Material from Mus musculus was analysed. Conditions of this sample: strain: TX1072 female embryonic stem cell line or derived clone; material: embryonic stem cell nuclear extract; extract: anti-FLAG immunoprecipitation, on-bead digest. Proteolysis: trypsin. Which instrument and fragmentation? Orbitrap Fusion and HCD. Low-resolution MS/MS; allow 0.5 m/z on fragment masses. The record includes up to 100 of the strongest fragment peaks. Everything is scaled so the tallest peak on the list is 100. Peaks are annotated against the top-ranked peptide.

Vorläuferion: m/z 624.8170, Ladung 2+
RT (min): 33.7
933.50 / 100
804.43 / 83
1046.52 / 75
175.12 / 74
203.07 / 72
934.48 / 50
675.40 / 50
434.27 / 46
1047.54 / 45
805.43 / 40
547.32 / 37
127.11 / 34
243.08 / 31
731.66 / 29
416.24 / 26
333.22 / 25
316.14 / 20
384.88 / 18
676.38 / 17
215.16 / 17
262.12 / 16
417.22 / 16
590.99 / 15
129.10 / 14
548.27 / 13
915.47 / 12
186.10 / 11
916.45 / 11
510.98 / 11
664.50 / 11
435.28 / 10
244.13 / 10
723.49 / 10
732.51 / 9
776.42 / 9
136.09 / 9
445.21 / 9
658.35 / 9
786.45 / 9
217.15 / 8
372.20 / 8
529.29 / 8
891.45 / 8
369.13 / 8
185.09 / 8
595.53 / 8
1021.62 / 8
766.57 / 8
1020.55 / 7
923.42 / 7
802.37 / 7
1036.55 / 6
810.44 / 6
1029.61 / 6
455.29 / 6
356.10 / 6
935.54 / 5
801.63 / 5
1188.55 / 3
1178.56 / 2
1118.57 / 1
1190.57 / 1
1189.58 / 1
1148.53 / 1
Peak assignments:
y8	933.50
y7	804.43
y9	1046.52
y1 or a2	175.12
b2	203.07
y8+i	934.48
y6	675.40
y4	434.27
y9+i	1047.54
y7+i	805.43
y5	547.32
y4-H2O	416.24
y3	333.22
b3	316.14
y6+i	676.38
y2	262.12
y5+i	548.27
y8-H2O	915.47
b2-NH3	186.10
y4+i	435.28
b4	445.21
y6-NH3	658.35
y7-H2O	786.45
y5-H2O	529.29
b2-H2O	185.09
y9-NH3	1029.61
Interpretation: AMLEEQLTASR
Certainty: firm
Modified residues: none
Precursor neutral mass: 1247.619 Da